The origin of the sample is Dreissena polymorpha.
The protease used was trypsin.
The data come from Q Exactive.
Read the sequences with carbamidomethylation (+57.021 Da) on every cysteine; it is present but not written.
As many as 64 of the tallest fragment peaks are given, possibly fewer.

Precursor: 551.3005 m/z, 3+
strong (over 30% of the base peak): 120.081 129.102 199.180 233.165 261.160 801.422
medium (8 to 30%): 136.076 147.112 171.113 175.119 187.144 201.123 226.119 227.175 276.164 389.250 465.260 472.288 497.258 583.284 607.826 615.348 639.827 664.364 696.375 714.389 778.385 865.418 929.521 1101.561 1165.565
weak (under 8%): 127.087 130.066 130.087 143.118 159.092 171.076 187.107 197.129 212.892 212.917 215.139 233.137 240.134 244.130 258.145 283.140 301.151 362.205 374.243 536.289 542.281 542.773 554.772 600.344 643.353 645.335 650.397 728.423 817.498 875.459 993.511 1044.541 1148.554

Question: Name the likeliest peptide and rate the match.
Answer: LFLIGDKSNQM[+15.9949]LTR
Confidence: near certain
Next best: n/a

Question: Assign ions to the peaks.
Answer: 175.119 y1 +R; 276.164 y2 +T; 389.250 y3 +L; 536.289 y4 +M[+15.9949]; 778.385 y6 +NQ; 865.418 y7 +S; 993.511 y8 +K; 497.258 y8(2+); 554.772 y9(2+) +D; 1165.565 y10 +G; 583.284 y10(2+); 639.827 y11(2+) +I; 696.375 y12(2+) +L; 261.160 b2 +LF; 374.243 b3 +L; 472.288 y4-CH4SO; 600.344 y5-CH4SO; 714.389 y6-CH4SO; 801.422 y7-CH4SO; 929.521 y8-CH4SO; 465.260 y8-CH4SO(2+); 1044.541 y9-CH4SO; 1101.561 y10-CH4SO; 607.826 y11-CH4SO(2+); 233.165 a2; 143.118 internal IG-CO; 171.113 internal IG; 187.144 internal LT-CO; 197.129 internal LT-H2O; 199.180 internal LI-CO; 215.139 internal LT; 227.175 internal LI; 244.130 internal DK; 301.151 internal GDK; 120.081 immonium F

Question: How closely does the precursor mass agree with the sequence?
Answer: The expected m/z is 551.2994, making the error +2.0 ppm.